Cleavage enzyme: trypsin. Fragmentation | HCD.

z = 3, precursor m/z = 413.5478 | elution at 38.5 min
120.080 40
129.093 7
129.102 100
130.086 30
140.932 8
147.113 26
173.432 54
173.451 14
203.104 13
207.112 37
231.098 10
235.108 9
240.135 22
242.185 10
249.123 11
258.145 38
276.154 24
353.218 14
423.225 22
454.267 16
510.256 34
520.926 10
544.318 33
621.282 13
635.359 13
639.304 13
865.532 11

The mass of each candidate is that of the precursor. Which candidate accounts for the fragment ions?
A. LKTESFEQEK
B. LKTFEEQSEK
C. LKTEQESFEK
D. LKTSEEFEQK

The answer is LKTEQESFEK, option C.

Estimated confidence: 0.99
Ion assignments: 147.113: y1+, 276.154: y2+, 423.225: y3+, 510.256: y4+, 639.304: y5+, 242.185: b2+, 129.102: y1-H2O+, 130.086: y1-NH3+, 258.145: y2-H2O+, 621.282: y5-H2O+, 454.267: b4-H2O+, 203.104: internal TE-CO, 207.112: internal SF-CO, 231.098: internal TE, 235.108: internal SF, 120.080: Imm-F